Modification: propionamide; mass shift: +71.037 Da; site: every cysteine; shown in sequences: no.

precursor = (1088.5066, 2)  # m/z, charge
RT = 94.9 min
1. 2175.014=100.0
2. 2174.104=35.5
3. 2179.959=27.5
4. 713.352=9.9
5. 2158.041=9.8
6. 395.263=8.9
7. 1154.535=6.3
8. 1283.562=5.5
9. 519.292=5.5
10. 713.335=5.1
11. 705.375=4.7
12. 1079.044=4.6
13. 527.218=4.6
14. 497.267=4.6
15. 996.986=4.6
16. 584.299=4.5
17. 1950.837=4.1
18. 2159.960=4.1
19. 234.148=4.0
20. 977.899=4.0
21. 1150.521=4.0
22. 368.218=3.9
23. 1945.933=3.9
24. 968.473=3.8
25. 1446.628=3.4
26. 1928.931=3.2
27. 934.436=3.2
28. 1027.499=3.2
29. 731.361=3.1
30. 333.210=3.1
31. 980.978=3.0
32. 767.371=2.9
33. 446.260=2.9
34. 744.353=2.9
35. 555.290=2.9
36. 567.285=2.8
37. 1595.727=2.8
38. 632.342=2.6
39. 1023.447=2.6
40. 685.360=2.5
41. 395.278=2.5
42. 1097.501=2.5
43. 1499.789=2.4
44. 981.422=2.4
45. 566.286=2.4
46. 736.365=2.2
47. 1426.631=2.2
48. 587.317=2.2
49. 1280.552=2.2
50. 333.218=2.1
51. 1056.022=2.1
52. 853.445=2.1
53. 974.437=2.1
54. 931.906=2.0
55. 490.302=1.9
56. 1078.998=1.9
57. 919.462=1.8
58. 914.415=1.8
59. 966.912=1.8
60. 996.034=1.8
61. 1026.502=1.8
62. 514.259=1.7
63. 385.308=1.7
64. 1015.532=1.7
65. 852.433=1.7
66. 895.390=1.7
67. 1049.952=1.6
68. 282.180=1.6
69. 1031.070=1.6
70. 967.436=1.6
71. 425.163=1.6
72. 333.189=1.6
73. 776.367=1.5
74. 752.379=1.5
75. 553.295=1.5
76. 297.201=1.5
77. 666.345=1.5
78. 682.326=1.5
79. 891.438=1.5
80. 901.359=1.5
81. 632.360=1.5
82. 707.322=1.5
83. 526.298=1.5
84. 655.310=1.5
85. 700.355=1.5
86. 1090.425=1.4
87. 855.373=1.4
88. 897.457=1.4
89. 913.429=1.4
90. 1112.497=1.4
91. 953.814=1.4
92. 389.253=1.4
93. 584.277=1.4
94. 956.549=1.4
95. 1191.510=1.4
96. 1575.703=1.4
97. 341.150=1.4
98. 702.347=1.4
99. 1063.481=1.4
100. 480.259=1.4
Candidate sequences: {"LISVCYFESENDWWVSK": "90%"}
Molecular formula: C101H142N22O30S
Precursor mass error: +0.2 ppm
Bond coverage: 11 of 16
Observed mass: 2174.999 Da
Stretches of unproven order: L1-S3, V4-C5, N11-D12, S16-K17
Peak annotations: 395.263 b4-18; 519.292 y4; 705.375 y5; 234.148 y2; 1150.521 y9; 934.436 y7; 333.210 y3; 1023.447 y16-17^2; 1426.631 y11; 587.317 b5; 931.906 y14^2; 966.912 y15-17^2; 1026.502 b8; 897.457 b7; 1063.481 y8

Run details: The sample analysed here came from Homo sapiens. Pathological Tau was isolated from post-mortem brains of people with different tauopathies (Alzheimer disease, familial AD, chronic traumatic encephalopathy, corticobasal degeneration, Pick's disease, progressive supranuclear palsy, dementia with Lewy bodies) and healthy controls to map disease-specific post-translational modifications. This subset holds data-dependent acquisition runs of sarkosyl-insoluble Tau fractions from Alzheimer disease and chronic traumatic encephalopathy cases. Sample details: material: cerebral cortex; clinical group: Alzheimer disease; extract: sarkosyl-insoluble fraction. Cleavage enzyme: trypsin. The instrument in this experiment was timsTOF Pro.